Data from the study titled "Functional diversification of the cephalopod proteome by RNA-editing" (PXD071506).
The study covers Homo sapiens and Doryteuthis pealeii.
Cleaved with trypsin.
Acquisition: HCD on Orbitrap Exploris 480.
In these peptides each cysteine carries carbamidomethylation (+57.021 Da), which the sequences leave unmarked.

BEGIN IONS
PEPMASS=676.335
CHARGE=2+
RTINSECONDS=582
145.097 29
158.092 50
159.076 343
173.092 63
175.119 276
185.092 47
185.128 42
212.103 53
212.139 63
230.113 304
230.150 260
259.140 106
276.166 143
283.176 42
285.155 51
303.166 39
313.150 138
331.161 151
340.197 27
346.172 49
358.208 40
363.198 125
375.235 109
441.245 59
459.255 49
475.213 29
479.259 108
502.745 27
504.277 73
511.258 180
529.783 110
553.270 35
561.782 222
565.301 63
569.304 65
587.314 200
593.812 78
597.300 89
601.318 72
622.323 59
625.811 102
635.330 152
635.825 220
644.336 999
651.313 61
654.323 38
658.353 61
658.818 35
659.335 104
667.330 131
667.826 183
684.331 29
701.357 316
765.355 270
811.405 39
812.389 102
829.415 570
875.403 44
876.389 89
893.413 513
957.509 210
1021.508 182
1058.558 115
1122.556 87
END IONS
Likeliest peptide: TGATKQNM(ox)EVTR
Reliability: very high
Cleavages seen: 11 of 11
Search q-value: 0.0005
Measured neutral mass: 1350.655 Da
Explained peaks: 175.119 is y1, 276.166 is y2, 375.235 is y3, 504.277 is y4, 651.313 is y5, 765.355 is y6, 893.413 is y7, 1021.508 is y8, 511.258 is y8 2+, 1122.556 is y9, 561.782 is y9 2+, 597.300 is y10 2+, 625.811 is y11 2+, 159.076 is b2, 230.113 is b3, 331.161 is b4, 459.255 is b5, 587.314 is b6, 701.357 is b7, 158.092 is y1-NH3, 259.140 is y2-NH3, 358.208 is y3-NH3, 829.415 is y7-CH4SO, 875.403 is y7-H2O, 876.389 is y7-NH3, 957.509 is y8-CH4SO, 479.259 is y8-CH4SO 2+, 502.745 is y8-NH3 2+, 1058.558 is y9-CH4SO, 529.783 is y9-CH4SO 2+, 553.270 is y9-NH3 2+, 565.301 is y10-CH4SO 2+, 593.812 is y11-CH4SO 2+, 212.103 is b3-H2O, 313.150 is b4-H2O, 441.245 is b5-H2O, 569.304 is b6-H2O, 285.155 is b6-H2O 2+, 684.331 is b7-NH3, 303.166 is a4, 644.336 is precursor-CH4SO 2+, 667.330 is precursor-H2O 2+, 667.826 is precursor-NH3 2+, 145.097 is internal AT-CO, 173.092 is internal AT, 212.139 is internal TK-H2O, 230.150 is internal TK